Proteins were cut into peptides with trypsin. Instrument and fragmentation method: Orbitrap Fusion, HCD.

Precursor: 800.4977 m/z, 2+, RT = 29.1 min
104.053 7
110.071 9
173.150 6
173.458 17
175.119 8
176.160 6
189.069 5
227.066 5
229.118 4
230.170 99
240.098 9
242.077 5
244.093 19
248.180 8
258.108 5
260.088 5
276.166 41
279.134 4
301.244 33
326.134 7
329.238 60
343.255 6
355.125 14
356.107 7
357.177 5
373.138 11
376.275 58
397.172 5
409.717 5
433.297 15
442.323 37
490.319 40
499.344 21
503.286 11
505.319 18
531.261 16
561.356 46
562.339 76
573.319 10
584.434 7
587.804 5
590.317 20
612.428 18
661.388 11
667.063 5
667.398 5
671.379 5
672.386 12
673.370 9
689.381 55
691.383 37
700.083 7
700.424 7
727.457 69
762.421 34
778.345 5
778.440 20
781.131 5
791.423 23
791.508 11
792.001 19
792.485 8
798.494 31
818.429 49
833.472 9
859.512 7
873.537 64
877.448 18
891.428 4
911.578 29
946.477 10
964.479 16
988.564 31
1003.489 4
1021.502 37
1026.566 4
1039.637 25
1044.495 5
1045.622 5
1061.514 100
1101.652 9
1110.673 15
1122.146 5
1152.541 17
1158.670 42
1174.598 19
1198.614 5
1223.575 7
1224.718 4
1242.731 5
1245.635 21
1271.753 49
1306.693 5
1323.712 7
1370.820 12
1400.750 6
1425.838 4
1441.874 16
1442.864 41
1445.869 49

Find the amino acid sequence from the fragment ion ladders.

Precursor record: m/z 800.4977 | charge 2+ | neutral mass 1598.981 Da.

y series, C-terminal end first, starting from the mass of water plus a proton (19.018):
y1 376.275: +357.257 = K(+229.16)
y2 433.297: +57.022 = G
y3 490.319: +57.022 = G
y4 561.356: +71.037 = A
y(n) 873.537: +312.181 = a gap that this step does not resolve
y(n) 988.564: +115.027 = D
y(n) 1101.652: +113.088 = L/I
y(n) 1158.670: +57.018 = G
y(n) 1271.753: +113.083 = L/I
What is left from the last y ion to MH+: 328.24 = V with the terminal +229.16

Start at 1.007 (a proton) and follow the b series from the N-terminus:
b1 329.238: +328.231 = V with the terminal +229.16
b2 442.323: +113.085 = L/I
b3 499.344: +57.021 = G
b4 612.428: +113.084 = L/I
b5 727.457: +115.029 = D
b6 798.494: +71.037 = A
b7 911.578: +113.084 = L/I
b8 1039.637: +128.059 = Q
b9 1110.673: +71.036 = A
b(n) 1224.718: +114.045 = tentatively N, or G + G
MH+ minus water minus the last b ion: 357.26 = K(+229.16)

We match the spectrum to [TMT6plex]-VLGLDALQAGGK[TMT6plex], calculated mass 1598.976 Da. Caveat: nothing in these steps tells L from I.

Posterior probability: 99%
Peak labels:
whole tag 230.170
a1 301.244
b1 329.238
GLDA internal 357.177
y1 376.275
y2 433.297
b2 442.323
y3 490.319
b3 499.344
y4 561.356
a4 584.434
b4 612.428
y5-NH3 672.386
b5 727.457
b6 798.494
y7 873.537
b7 911.578
y8 988.564
b8 1039.637
y9 1101.652
b9 1110.673
y10 1158.670
b11 1224.718
y11 1271.753